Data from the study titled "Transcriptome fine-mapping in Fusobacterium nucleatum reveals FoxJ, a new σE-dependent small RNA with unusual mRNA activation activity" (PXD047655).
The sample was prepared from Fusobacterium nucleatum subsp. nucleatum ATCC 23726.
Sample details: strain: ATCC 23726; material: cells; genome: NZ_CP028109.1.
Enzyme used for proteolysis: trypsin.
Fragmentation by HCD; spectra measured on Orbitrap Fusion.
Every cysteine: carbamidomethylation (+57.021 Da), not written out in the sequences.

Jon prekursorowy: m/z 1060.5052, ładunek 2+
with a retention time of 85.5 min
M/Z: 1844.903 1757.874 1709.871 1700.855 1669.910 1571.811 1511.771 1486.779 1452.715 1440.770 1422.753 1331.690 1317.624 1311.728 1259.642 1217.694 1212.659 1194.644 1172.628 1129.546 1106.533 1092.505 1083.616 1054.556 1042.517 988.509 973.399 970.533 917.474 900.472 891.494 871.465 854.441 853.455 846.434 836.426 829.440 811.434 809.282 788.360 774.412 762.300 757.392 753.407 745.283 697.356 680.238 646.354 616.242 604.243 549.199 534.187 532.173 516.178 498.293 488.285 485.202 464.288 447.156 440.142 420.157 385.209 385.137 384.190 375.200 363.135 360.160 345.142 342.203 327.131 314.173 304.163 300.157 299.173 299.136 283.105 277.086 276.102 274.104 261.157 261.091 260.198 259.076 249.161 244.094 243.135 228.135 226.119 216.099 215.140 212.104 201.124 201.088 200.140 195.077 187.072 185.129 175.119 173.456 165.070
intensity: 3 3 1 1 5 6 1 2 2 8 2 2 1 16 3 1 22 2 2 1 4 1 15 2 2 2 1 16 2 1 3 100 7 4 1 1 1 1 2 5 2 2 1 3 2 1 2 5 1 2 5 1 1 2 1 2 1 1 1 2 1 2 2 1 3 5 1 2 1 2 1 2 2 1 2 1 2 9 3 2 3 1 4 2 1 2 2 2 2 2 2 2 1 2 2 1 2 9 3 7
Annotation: [(175.119, "y1 +R"), (304.163, "y2 +E"), (375.200, "y3 +A"), (488.285, "y4 +L"), (646.354, "y6 +GT"), (774.412, "y7 +Q"), (871.465, "y8 +P"), (970.533, "y9 +V"), (1083.616, "y10 +L"), (1212.659, "y11 +E"), (1311.728, "y12 +V"), (1440.770, "y13 +E"), (1571.811, "y14 +M"), (1700.855, "y15 +E"), (1757.874, "y16 +G"), (1844.903, "y17 +S"), (276.102, "b2 +M[Oxidation]Q"), (363.135, "b3 +S"), (420.157, "b4 +G"), (549.199, "b5 +E"), (680.238, "b6 +M"), (809.282, "b7 +E"), (757.392, "y7-NH3"), (853.455, "y8-H2O"), (854.441, "y8-NH3"), (1194.644, "y11-H2O"), (1422.753, "y13-H2O"), (212.104, "b2-CH4SO"), (259.076, "b2-NH3"), (299.136, "b3-CH4SO"), (485.202, "b5-CH4SO"), (532.173, "b5-NH3"), (616.242, "b6-CH4SO"), (745.283, "b7-CH4SO"), (973.399, "b9-CH4SO"), (185.129, "LA internal"), (187.072, "GE internal"), (201.088, "AE internal"), (215.140, "TL internal"), (216.099, "QS internal"), (226.119, "PQ internal"), (243.135, "EL internal"), (261.091, "EM internal"), (274.104, "SGE internal"), (314.173, "LAE internal"), (342.203, "VEL internal"), (360.160, "MEV internal"), (384.190, "PQGT internal"), (447.156, "GEME internal")]
Putative IDs: {"M[Oxidation]QSGEMEVELVPQGTLAER": "firm, 99%"}
Formula: C87H146N24O33S2 | Calculated monoisotopic mass: 2118.9926 Da | Error: +1.6 ppm | Intensity explained: 74% | Measured neutral mass: 2118.996 Da